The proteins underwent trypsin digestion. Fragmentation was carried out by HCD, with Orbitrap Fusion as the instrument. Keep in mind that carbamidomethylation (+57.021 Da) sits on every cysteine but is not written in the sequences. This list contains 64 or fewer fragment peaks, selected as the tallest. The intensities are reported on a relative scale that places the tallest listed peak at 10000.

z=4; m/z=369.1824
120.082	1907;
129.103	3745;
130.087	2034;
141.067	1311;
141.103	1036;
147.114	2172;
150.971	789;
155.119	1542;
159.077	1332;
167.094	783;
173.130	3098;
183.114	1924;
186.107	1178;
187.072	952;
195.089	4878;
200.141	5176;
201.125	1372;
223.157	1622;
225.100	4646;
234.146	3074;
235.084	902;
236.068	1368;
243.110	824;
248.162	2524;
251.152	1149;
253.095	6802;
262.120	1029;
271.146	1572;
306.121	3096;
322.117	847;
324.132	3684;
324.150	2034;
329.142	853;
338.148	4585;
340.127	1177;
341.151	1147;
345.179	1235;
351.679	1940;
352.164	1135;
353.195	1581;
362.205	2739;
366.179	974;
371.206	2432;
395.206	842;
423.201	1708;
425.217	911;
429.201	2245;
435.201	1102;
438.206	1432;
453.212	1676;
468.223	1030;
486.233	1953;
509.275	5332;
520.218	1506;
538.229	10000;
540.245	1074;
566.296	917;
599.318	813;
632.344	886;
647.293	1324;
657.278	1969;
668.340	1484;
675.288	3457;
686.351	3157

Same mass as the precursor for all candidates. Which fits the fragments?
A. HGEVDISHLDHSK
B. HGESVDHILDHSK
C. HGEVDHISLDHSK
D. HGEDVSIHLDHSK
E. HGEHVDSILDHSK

The peptide is HGEVDHISLDHSK (C). Looking at matched b and y ions, we get 11 for A, 9 for B, 14 for C, 10 for D and 11 for E.

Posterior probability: 0.99
Peak assignments:
- 538.229: b5
- 253.095: internal DH
- 195.089: b2
- 225.100: internal HS
- 338.148: b6(2+)
- 129.103: y1-H2O
- 324.132: b3
- 675.288: b6
- 686.351: y6
- 173.130: internal IS-CO
- 306.121: b3-H2O
- 234.146: y2
- 371.206: y3
- 429.201: b8-H2O(2+)
- 147.114: y1
- 130.087: y1-NH3
- 657.278: b6-H2O
- 486.233: y4
- 183.114: internal IS-H2O
- 423.201: b4
- 453.212: internal DHIS
- 223.157: internal HI-CO
- 353.195: y3-H2O
- 520.218: b5-H2O
- 668.340: y6-H2O
- 438.206: b8(2+)
- 201.125: internal IS
- 159.077: internal GE-CO
- 647.293: a6
- 186.107: y3(2+)
- 340.127: internal DHS
- 251.152: internal HI
- 352.164: internal VDH
- 468.223: y4-H2O
- 366.179: internal DHI
- 187.072: internal GE
- 329.142: b6-H2O(2+)
- 322.117: internal DHS-H2O
- 395.206: a4
- 599.318: y5
- 167.094: a2